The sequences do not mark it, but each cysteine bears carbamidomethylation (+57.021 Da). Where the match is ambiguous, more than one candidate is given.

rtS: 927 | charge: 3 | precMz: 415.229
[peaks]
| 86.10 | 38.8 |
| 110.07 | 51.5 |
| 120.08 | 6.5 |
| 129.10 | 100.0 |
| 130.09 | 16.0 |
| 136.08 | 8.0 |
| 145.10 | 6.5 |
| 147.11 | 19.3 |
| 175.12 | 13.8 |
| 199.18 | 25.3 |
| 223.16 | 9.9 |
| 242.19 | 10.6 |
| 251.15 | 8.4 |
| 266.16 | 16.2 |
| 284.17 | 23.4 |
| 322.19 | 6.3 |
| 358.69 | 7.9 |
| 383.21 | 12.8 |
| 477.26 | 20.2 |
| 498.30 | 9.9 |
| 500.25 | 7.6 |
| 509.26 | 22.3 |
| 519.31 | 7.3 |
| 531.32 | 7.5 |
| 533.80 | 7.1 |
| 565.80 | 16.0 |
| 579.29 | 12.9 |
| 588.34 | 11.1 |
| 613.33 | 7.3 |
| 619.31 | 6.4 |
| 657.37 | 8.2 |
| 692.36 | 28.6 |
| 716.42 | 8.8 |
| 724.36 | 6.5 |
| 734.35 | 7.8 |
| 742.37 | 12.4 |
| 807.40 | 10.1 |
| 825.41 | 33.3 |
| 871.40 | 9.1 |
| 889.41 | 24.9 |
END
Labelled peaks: 147.11 is y1 +K, 284.17 is y2 +H, 498.30 is y4 +TL, 613.33 is y5 +D, 742.37 is y6 +E, 889.41 is y7 +M[Oxidation], 509.26 is y8++ +K, 565.80 is y9++ +L, 129.10 is y1-H2O, 130.09 is y1-NH3, 266.16 is y2-H2O, 724.36 is y6-H2O, 825.41 is y7-CH4SO, 871.40 is y7-H2O, 477.26 is y8-CH4SO++, 500.25 is y8-H2O++, 533.80 is y9-CH4SO++, 199.18 is a2, 223.16 is int LH-CO, 242.19 is int LK, 251.15 is int LH, 86.10 is Imm-L/I, 110.07 is Imm-H
Top candidate: LLKM[Oxidation]EDTLHK, near certain
PTMs: oxidation on M4
Bond coverage: 8 of 9
Neutral mass: 1242.665 Da

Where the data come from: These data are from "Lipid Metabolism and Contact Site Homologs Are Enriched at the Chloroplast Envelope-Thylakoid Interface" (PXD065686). Sample from Lathyrus oleraceus. The sample: material: chloroplast membrane fraction; extract: sucrose gradient membrane fraction, in-gel tryptic digest. enzyme=trypsin. For these measurements the instrument was Orbitrap Eclipse.